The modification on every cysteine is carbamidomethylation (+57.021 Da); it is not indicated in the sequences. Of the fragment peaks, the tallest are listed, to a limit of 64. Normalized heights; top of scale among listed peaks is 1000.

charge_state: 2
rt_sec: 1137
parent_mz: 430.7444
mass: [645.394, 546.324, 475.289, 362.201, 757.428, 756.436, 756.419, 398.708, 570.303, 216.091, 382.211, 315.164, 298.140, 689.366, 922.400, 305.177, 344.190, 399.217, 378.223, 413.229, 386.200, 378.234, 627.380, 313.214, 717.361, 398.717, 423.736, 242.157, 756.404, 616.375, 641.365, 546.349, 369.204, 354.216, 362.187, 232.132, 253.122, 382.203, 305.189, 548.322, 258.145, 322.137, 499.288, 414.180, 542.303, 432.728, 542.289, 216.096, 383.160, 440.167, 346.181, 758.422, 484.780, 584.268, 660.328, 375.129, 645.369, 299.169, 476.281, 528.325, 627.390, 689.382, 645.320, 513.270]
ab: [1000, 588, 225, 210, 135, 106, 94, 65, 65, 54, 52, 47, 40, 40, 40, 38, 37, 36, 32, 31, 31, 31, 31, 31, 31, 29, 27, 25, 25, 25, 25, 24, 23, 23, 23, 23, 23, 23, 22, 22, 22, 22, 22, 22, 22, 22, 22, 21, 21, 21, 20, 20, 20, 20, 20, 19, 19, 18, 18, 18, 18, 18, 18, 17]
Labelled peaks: y3 +SAK = 305.177, y4 +G = 362.201, y5 +L = 475.289, y6 +A = 546.324, y7 +V = 645.394, b2 +SQ = 216.096, b3 +V = 315.164, b4 +A = 386.200, b5 +L = 499.288, y4-H2O = 344.190, y7-H2O = 627.380, y8-NH3 = 756.419, y8-H2O(2+) = 378.223, b3-NH3 = 298.140, internal LGS = 258.145, internal QVA = 299.169
Likeliest peptide: SQVALGSAK
Posterior probability: 99%
PTMs: none
Chemical formula: C36H65N11O13
Protein's organism: Candidatus Lokiarchaeum
Order not fixed by the main ion series: S1-Q2, S7-K9

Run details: The analysed material came from Candidatus Lokiarchaeum ossiferum. The study asks which proteins interact with the archaeal actin homologue (Lokiactin) in the Asgard archaeon Candidatus Lokiarchaeum ossiferum, as part of work on actin-dependent protrusion dynamics and crawling motility. Formaldehyde-crosslinked enrichment cultures were lysed, and Lokiactin complexes were immunoprecipitated with an anti-Lokiactin antibody, with IgG beads as the negative control, in replicate pull-downs. Sample conditions: material: formaldehyde-crosslinked cell lysate; treatment: anti-Lokiactin antibody pull-down; extract: immunoprecipitation, on-bead digest. The digest was prepared with trypsin. Acquired on timsTOF HT.